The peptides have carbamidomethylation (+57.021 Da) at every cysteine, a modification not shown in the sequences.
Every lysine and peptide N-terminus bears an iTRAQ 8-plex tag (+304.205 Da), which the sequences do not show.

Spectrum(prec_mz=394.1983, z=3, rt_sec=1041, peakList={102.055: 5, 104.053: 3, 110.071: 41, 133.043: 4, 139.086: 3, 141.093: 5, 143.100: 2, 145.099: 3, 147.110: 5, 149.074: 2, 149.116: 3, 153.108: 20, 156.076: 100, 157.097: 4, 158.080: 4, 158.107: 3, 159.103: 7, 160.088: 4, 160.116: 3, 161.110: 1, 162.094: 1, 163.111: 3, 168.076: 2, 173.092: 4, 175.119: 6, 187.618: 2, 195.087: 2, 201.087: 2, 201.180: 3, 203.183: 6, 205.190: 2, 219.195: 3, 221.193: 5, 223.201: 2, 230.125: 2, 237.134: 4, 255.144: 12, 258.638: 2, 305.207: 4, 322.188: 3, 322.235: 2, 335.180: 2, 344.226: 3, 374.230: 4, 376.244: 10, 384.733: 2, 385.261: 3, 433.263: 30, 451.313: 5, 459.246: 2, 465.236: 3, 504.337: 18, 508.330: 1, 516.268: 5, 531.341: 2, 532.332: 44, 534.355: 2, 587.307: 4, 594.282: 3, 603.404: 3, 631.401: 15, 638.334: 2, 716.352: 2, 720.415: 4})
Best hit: CEAGHFR
Probability correct: 0.99
Modifications: only the fixed ones; Elemental formula: C43[13C]7H77N16[15N]O14S; Mass error: -2.6 ppm; Share of listed intensity explained: 17%; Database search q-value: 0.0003; Taxon: Penaeus vannamei; Precursor neutral mass: 1179.573 Da
Peak identities: Imm-E (102.055); Imm-H (110.071); Imm-C(cam) (133.043); y1+ (175.119); y3++ (230.125); y4++ (258.638); y2+ (322.188); y3+ (459.246); y4+ (516.268); y5+ (587.307); b2+ (594.282); y6+ (716.352)

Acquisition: Sample origin: Penaeus vannamei. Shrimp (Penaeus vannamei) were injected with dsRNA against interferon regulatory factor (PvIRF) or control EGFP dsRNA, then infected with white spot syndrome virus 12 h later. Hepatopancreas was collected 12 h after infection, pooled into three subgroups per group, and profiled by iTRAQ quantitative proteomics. Experimental condition: material: hepatopancreas; treatment: white spot syndrome virus infection; time: 12 h post infection. Digestion was done with trypsin. Instrument | Q Exactive HF.